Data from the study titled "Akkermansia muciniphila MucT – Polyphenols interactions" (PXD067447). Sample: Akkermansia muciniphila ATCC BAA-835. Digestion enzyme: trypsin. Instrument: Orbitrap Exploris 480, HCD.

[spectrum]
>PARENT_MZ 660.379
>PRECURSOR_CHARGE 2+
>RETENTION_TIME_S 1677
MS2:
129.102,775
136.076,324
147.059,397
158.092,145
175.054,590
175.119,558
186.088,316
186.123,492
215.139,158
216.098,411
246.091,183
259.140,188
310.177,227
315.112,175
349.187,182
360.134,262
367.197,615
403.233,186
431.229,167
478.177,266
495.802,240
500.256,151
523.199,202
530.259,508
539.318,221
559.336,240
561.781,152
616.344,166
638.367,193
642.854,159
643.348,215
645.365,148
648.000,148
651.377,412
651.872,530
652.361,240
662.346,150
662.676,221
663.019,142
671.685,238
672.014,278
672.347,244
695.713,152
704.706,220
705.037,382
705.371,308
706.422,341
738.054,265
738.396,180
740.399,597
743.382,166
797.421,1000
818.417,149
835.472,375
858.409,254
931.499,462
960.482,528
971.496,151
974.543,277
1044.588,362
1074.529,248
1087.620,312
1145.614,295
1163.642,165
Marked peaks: y1 +R (175.119), y6 (706.422), y7 +E (835.472), b2 +SQ (216.098), b7 (818.417), b8 +L (931.499), b9 +L (1044.588), b10 +T (1145.614), y1-NH3 (158.092), y2-NH3 (259.140), y8-NH3 (974.543), y9-NH3 (1087.620), b6-H2O (743.382), p-H2O++ (651.377), p-NH3++ (651.872)
Putative IDs: {"SQLREFGLLTR": "confident"}
Mods: none
Chemical formula: C58H98N18O17
Calculated monoisotopic mass: 1318.7357 Da
Explained intensity: 26%
Protein's organism: Akkermansia muciniphila
Order not fixed by the main ion series: S1-Q2, L3-R4, F6-G7
Probable co-eluting peptide: ACANYGPLYGKY, charge 2, m/z 660.31; its peaks: b2 (175.054), b3 (246.091), y2 (310.177), b4 (360.134), y3 (367.197), b5 (523.199), y4 (530.259), y5 (643.348), y6 (740.399), y7 (797.421), y8 (960.482), y9 (1074.529)